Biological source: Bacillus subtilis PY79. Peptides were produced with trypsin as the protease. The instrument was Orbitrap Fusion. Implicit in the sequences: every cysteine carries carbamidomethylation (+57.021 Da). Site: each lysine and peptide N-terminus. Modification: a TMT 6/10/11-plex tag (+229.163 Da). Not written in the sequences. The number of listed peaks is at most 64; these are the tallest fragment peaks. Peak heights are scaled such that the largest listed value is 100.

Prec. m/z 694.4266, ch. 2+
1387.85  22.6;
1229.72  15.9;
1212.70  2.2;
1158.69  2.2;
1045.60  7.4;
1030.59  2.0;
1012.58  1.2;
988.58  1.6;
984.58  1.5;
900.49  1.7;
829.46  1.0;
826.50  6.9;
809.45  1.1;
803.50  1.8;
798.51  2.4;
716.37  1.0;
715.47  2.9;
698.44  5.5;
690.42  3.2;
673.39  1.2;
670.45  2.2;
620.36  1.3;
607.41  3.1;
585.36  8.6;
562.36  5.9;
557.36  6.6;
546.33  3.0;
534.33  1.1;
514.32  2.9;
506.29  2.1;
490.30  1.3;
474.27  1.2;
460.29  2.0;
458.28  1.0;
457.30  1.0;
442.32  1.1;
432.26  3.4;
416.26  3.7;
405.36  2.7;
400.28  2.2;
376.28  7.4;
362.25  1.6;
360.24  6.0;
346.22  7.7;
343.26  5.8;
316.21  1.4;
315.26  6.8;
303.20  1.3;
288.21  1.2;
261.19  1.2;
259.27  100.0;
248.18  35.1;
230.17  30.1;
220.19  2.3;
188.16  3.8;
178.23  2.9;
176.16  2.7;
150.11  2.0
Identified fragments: 376.28 is y1+ +K; 562.36 is y2+ +W; 690.42 is y3+ +Q; 803.50 is y4+ +L; 988.58 is y7+ +GGA; 1045.60 is y8+ +G; 343.26 is b1+ +I; 400.28 is b2+ +G; 457.30 is b3+ +G; 514.32 is b4+ +G; 585.36 is b5+ +A; 698.44 is b6+ +L; 826.50 is b7+ +Q; 1012.58 is b8+ +W; 673.39 is y3-NH3+; 315.26 is a1+; 670.45 is a6+; 798.51 is a7+; 984.58 is a8+; 1387.85 is precursor+; 230.17 is tag ion
Likeliest peptide: IGGGALQWK
Probability correct: 0.99
Chemical formula: C59[13C]8H108N14[15N]2O15
Monoisotopic mass: 1386.8389 Da
Mass error: -0.2 ppm
Bonds covered: 8 of 8
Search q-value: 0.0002
Protein match: UV DNA damage endonuclease (uvsE, P45864)
Location: 311-319
Protein's organism: Bacillus subtilis
Precursor neutral mass: 1386.839 Da
Residues whose order the peaks leave open: none